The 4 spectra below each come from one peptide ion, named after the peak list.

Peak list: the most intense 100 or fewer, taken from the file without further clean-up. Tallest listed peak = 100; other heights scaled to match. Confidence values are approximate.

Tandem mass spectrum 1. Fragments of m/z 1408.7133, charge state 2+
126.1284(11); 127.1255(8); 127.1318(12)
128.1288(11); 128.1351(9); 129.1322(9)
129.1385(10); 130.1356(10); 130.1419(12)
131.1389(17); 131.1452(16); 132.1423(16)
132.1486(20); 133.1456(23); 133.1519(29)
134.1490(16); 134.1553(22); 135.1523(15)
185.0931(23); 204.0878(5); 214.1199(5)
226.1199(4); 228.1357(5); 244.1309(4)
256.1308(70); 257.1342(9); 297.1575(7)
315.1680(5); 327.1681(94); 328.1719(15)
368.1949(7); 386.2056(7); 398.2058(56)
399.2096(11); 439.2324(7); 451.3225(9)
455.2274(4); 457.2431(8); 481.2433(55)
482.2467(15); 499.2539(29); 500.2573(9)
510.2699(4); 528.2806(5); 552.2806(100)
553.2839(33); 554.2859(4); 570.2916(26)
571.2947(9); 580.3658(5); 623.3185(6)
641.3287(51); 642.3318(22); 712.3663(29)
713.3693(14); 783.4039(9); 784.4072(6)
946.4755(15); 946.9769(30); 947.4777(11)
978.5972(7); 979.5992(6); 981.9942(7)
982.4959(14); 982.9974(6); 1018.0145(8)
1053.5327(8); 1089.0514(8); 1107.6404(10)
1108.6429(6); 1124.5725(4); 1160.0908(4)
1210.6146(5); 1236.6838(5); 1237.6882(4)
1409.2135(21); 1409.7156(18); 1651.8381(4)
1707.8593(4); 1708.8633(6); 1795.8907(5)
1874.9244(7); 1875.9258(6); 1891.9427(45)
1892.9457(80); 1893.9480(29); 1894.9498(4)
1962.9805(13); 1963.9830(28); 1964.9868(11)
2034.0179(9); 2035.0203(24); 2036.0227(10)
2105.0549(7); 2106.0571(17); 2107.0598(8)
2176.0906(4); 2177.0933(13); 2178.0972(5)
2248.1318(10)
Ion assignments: 126.1284: tag reporter, 127.1255: tag reporter, 127.1318: tag reporter, 128.1288: tag reporter, 128.1351: tag reporter, 129.1322: tag reporter, 129.1385: tag reporter, 130.1356: tag reporter, 130.1419: tag reporter, 131.1389: tag reporter, 131.1452: tag reporter, 132.1423: tag reporter, 132.1486: tag reporter, 133.1456: tag reporter, 133.1519: tag reporter, 134.1490: tag reporter, 134.1553: tag reporter, 135.1523: tag reporter, 185.0931: b2, 214.1199: internal AAA, 226.1199: internal AAT-18, 228.1357: a3, 244.1309: internal AAT, 256.1308: b3, 257.1342: b3 iso1, 315.1680: internal AAAT, 327.1681: b4, 328.1719: b4 iso1, 398.2058: b5, 399.2096: b5 iso1, 451.3225: y1, 481.2433: b6-18, 482.2467: b6-18 iso1, 499.2539: b6, 500.2573: b6 iso1, 528.2806: internal EERL, 552.2806: b7-18, 553.2839: b7-18 iso1, 554.2859: b7-18 iso2, 570.2916: b7, 571.2947: b7 iso1, 580.3658: y2, 623.3185: b8-18, 641.3287: b8, 642.3318: b8 iso1, 712.3663: b9, 713.3693: b9 iso1, 783.4039: b10, 784.4072: b10 iso1, 946.4755: y16^2, 946.9769: y16^2 iso1, 947.4777: y16^2 iso2, 978.5972: y5, 979.5992: y5 iso1, 981.9942: y17^2, 982.4959: y17^2 iso1, 982.9974: y17^2 iso2, 1107.6404: y6, 1108.6429: y6 iso1, 1236.6838: y7, 1237.6882: y7 iso1, 1707.8593: y14, 1708.8633: y14 iso1, 1874.9244: y16-17, 1875.9258: y16-17 iso1, 1891.9427: y16, 1892.9457: y16 iso1, 1893.9480: y16 iso2, 1894.9498: y16 iso3, 1962.9805: y17, 1963.9830: y17 iso1, 1964.9868: y17 iso2, 2034.0179: y18, 2105.0549: y19, 2106.0571: y19 iso1, 2107.0598: y19 iso2, 2176.0906: y20
Assignment: [Acetyl]-AAAAATAAAAAAPSGGGGGGEEERLEEK[TMTpro] [99%]

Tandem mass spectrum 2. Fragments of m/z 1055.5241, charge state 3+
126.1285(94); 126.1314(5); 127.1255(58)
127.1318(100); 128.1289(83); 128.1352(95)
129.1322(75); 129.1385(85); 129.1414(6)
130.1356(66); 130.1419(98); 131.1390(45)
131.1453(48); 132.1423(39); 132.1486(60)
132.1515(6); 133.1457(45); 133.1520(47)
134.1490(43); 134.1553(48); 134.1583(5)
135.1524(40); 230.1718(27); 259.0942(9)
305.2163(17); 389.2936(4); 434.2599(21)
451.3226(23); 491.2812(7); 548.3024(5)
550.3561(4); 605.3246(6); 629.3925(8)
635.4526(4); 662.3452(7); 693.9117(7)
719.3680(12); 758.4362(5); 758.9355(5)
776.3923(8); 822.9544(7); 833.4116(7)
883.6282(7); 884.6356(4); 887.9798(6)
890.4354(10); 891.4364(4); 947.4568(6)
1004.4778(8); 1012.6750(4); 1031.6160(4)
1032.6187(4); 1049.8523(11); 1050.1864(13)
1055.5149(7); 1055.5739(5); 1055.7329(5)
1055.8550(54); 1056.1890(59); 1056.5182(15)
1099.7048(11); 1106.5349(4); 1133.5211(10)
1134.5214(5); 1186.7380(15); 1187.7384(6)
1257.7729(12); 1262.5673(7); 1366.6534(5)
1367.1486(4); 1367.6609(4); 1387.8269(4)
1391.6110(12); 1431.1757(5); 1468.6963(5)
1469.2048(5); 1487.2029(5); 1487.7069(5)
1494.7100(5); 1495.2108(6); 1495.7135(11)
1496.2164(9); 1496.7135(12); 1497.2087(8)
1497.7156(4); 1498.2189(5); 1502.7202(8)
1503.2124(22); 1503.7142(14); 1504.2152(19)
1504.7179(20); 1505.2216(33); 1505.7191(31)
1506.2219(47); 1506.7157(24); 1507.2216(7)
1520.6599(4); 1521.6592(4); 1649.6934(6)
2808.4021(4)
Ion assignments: 126.1285: tag reporter, 126.1314: tag reporter, 127.1255: tag reporter, 127.1318: tag reporter, 128.1289: tag reporter, 128.1352: tag reporter, 129.1322: tag reporter, 129.1385: tag reporter, 129.1414: tag reporter, 130.1356: tag reporter, 130.1419: tag reporter, 131.1390: tag reporter, 131.1453: tag reporter, 132.1423: tag reporter, 132.1486: tag reporter, 132.1515: tag reporter, 133.1457: tag reporter, 133.1520: tag reporter, 134.1490: tag reporter, 134.1553: tag reporter, 134.1583: tag reporter, 135.1524: tag reporter, 259.0942: internal EE, 305.2163: cleaved tag, 434.2599: b1, 451.3226: y1, 491.2812: b2, 548.3024: b3, 550.3561: y4^2, 605.3246: b4, 629.3925: y6^2, 662.3452: b5, 693.9117: y7^2, 719.3680: b6, 758.4362: y8^2, 758.9355: y8^2 iso1, 776.3923: b7, 822.9544: y9^2, 833.4116: b8, 883.6282: y2, 884.6356: y2 iso1, 890.4354: b9, 891.4364: b9 iso1, 947.4568: b10, 1004.4778: b11, 1012.6750: y3, 1049.8523: precursor-17^3, 1050.1864: precursor-17^3 iso1, 1055.5149: precursor^3, 1099.7048: y4, 1133.5211: b12, 1134.5214: b12 iso1, 1186.7380: y5, 1187.7384: y5 iso1, 1257.7729: y6, 1262.5673: b13, 1391.6110: b14, 1520.6599: b15, 1521.6592: b15 iso1, 1649.6934: b16
Assignment: [TMTpro]-EGGGGGGGGGGEEEEEEEASSEK[TMTpro]K[TMTpro] [99%]

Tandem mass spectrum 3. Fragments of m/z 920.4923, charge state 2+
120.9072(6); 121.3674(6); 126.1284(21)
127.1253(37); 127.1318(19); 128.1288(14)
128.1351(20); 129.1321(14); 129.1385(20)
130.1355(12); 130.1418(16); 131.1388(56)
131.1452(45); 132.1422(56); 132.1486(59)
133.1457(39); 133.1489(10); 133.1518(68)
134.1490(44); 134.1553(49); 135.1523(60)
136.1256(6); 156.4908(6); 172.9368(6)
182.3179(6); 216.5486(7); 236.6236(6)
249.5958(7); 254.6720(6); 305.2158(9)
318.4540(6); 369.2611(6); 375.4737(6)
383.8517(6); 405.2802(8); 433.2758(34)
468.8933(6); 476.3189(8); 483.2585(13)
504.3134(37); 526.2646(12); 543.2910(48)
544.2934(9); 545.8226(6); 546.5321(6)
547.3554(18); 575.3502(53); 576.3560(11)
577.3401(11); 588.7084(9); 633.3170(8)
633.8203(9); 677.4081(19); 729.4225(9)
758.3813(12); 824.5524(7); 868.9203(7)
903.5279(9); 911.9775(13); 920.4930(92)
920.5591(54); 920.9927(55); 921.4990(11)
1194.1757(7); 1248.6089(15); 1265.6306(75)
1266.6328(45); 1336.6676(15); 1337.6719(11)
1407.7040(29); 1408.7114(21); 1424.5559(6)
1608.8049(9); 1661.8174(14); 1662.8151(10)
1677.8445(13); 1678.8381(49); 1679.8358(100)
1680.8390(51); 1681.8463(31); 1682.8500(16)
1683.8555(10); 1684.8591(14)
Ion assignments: 126.1284: tag reporter, 127.1253: tag reporter, 127.1318: tag reporter, 128.1288: tag reporter, 128.1351: tag reporter, 129.1321: tag reporter, 129.1385: tag reporter, 130.1355: tag reporter, 130.1418: tag reporter, 131.1388: tag reporter, 131.1452: tag reporter, 132.1422: tag reporter, 132.1486: tag reporter, 133.1457: tag reporter, 133.1489: tag reporter, 133.1518: tag reporter, 134.1490: tag reporter, 134.1553: tag reporter, 135.1523: tag reporter, 305.2158: cleaved tag, 405.2802: a1, 433.2758: b1, 476.3189: a2, 504.3134: b2, 526.2646: y5-17, 543.2910: y5, 544.2934: y5 iso1, 547.3554: a3, 575.3502: b3, 576.3560: b3 iso1, 633.3170: y12^2, 633.8203: y12^2 iso1, 729.4225: b5, 758.3813: y7, 911.9775: precursor-17^2, 920.4930: precursor^2, 920.9927: precursor^2 iso1, 921.4990: precursor^2 iso2, 1248.6089: y12-17, 1265.6306: y12, 1266.6328: y12 iso1, 1336.6676: y13, 1337.6719: y13 iso1, 1407.7040: y14, 1408.7114: y14 iso1
Assignment: [TMTpro]-QAAPGPQQSQPPSSR [90%]

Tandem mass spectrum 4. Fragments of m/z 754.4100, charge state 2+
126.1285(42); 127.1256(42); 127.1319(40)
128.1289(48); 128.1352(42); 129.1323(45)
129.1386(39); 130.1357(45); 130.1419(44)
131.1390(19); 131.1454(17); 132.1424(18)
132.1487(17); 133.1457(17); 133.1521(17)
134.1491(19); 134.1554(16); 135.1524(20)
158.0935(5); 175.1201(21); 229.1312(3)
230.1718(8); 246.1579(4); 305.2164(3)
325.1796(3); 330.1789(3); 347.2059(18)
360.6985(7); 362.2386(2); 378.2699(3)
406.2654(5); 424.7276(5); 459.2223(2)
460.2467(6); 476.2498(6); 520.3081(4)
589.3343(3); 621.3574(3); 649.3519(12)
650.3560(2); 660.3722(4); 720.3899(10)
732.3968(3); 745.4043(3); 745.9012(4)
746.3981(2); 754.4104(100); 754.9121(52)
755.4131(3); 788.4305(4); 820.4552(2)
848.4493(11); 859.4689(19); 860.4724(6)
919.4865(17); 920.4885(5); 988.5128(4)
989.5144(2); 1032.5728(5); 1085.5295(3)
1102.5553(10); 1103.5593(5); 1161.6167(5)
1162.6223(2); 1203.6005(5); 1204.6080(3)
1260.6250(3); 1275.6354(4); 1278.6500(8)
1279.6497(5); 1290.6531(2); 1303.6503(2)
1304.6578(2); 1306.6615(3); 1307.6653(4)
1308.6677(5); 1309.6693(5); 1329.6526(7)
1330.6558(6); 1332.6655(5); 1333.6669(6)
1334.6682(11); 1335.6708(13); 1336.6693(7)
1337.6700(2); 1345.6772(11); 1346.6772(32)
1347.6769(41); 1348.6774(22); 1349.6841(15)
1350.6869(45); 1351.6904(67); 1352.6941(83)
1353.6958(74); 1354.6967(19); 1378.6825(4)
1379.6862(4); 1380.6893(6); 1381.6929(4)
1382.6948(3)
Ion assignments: 126.1285: tag reporter, 127.1256: tag reporter, 127.1319: tag reporter, 128.1289: tag reporter, 128.1352: tag reporter, 129.1323: tag reporter, 129.1386: tag reporter, 130.1357: tag reporter, 130.1419: tag reporter, 131.1390: tag reporter, 131.1454: tag reporter, 132.1424: tag reporter, 132.1487: tag reporter, 133.1457: tag reporter, 133.1521: tag reporter, 134.1491: tag reporter, 134.1554: tag reporter, 135.1524: tag reporter, 158.0935: y1-17, 175.1201: y1, 229.1312: y2-17, 246.1579: y2, 305.2164: cleaved tag, 330.1789: y3-17, 347.2059: y3, 378.2699: a1, 406.2654: b1, 459.2223: y4-17, 476.2498: y4, 520.3081: b2, 589.3343: y5, 621.3574: a3, 649.3519: b3, 650.3560: b3 iso1, 660.3722: y6, 720.3899: b4, 745.4043: precursor-18^2, 745.9012: precursor-17^2, 746.3981: precursor-17^2 iso1, 754.4104: precursor^2, 754.9121: precursor^2 iso1, 755.4131: precursor^2 iso2, 788.4305: y7, 820.4552: a5, 848.4493: b5, 859.4689: y8, 860.4724: y8 iso1, 919.4865: b6, 920.4885: b6 iso1, 988.5128: y9, 989.5144: y9 iso1, 1032.5728: b7, 1085.5295: y10-17, 1102.5553: y10, 1103.5593: y10 iso1, 1161.6167: b8, 1162.6223: b8 iso1
Assignment: [TMTpro]-TNEAQAIETAR [99%]

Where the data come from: Species sampled: Mus musculus. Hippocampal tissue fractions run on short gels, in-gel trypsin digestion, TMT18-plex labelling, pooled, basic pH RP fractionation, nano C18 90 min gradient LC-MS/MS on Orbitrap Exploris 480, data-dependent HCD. The digest was prepared with trypsin. Instrument and fragmentation method: Orbitrap Exploris 480, HCD.